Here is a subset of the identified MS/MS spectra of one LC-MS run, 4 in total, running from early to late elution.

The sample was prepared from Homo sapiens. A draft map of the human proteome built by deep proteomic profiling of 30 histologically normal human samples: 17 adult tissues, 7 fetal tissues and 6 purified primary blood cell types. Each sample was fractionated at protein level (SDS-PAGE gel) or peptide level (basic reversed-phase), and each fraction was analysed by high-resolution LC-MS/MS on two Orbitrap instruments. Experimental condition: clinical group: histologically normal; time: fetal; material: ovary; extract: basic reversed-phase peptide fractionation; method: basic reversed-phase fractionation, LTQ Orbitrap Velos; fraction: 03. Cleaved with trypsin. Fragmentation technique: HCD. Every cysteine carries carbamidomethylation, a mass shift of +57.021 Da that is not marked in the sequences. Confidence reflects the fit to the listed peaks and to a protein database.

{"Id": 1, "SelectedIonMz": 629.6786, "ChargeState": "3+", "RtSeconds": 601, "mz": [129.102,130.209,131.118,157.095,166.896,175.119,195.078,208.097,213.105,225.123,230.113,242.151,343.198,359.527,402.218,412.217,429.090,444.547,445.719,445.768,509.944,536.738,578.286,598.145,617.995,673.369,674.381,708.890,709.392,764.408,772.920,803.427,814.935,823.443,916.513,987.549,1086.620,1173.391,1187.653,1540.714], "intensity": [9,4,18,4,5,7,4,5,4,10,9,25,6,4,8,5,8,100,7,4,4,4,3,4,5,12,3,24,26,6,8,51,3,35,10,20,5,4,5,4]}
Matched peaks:
- 175.12: y1
- 225.12: y3^2
- 578.29: y4
- 803.43: y6
- 402.22: y6^2
- 916.51: y7
- 987.55: y8
- 1086.62: y9
- 673.37: y12^2
- 708.89: y13^2
- 772.92: y14^2
- 823.44: y15^2
- 242.15: b2
- 343.20: b3
- 764.41: y14-NH3^2
- 814.94: y15-NH3^2
- 230.11: int(QT)
- 709.39: y13^2+i
Peptide: LQTQASATVAIPKEHHR
Certainty: near certain, 99%
Also possible: nothing close
Modifications: none | Formula: C81H135N27O25 | Matched intensity: 56% | Source protein: Vigilin (HDLBP, Q00341) | Residues: 147-163

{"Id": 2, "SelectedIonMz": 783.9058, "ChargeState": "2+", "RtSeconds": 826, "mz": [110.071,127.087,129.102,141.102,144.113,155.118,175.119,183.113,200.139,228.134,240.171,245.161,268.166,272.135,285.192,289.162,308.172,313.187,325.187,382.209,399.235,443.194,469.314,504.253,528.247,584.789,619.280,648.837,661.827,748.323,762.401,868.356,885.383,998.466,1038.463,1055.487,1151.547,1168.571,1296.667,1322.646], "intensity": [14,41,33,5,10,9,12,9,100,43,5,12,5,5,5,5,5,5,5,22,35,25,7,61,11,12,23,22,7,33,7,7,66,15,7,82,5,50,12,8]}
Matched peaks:
- 175.12: y1
- 289.16: y2
- 504.25: y4
- 619.28: y5
- 748.32: y6
- 885.38: y7
- 443.19: y7^2
- 998.47: y8
- 1055.49: y9
- 528.25: y9^2
- 1168.57: y10
- 584.79: y10^2
- 1296.67: y11
- 648.84: y11^2
- 399.24: b3
- 272.14: y2-NH3
- 868.36: y7-NH3
- 1038.46: y9-NH3
- 1151.55: y10-NH3
- 382.21: b3-NH3
- 308.17: int(GIH)
- 110.07: imm H
Peptide: [Carbamyl]-NIKLGIHEDSQNR
Certainty: near certain, 99%
Also possible: nothing close
Modifications: carbamylation on the N-terminus | Formula: C64H107N23O23 | Matched intensity: 63% | Source protein: Heat shock protein HSP 90-alpha (HSP90AA1, P07900) | Residues: 444-456

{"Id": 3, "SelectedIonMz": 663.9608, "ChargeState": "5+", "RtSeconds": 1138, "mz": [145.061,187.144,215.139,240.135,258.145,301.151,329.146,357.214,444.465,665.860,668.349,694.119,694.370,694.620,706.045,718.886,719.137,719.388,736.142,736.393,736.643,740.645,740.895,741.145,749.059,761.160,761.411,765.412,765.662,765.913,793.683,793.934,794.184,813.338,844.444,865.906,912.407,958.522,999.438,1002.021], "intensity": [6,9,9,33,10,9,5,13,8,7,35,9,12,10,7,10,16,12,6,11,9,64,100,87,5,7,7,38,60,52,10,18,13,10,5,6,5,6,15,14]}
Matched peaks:
- 1002.02: y16^2
- 668.35: y16^3
- 706.05: y17^3
- 749.06: y18^3
- 145.06: b1
- 258.15: b2
- 357.21: b3
- 958.52: b9
- 240.14: b2-H2O
- 761.41: b14-H2O^2
Peptide: [Carbamyl]-TLVSVTKEGLELPEDEEEKKKQEEKKTK
Certainty: very likely, 90%
Also possible: nothing close
Modifications: carbamylation on the N-terminus | Formula: C142H243N37O53 | Matched intensity: 18% | Source protein: Heat shock protein HSP 90-alpha (HSP90AA1, P07900) | Residues: 540-567

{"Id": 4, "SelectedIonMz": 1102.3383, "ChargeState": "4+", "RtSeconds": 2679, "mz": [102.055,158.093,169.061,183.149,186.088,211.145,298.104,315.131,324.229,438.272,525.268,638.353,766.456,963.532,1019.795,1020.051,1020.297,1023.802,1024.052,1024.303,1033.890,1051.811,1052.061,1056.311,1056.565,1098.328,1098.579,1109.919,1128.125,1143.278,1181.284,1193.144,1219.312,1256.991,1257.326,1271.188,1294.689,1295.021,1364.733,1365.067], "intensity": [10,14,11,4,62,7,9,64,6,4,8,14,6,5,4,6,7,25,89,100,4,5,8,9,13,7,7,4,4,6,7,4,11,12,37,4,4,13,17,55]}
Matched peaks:
- 766.46: y6
- 1193.14: y20^2
- 1271.19: y22^2
- 1033.89: y27^3
- 1109.92: y29^3
- 1181.28: y31^3
- 1256.99: y33^3
- 1294.69: y34^3
- 1364.73: y36^3
- 1023.80: y36^4
- 186.09: b2
- 315.13: b3
- 525.27: b5
- 638.35: b6
- 169.06: b2-NH3
- 298.10: b3-NH3
- 158.09: a2
- 324.23: int(PLI)
- 438.27: int(PLIN)
- 102.06: imm E
- 1024.05: y36^4+i
- 1024.30: y36^4+2i
- 1257.33: y33^3+i
- 1295.02: y34^3+i
- 1365.07: y36^3+i
Peptide: NAEPLINLDVNNPDFKAGVMALANLLQIQRHDDYLVMLK
Certainty: very likely, 90%
Also possible: nothing close
Modifications: none | Formula: C196H317N53O58S2 | Matched intensity: 85% | Source protein: RNA transcription, translation and transport factor protein (RTRAF, Q9Y224) | Residues: 116-154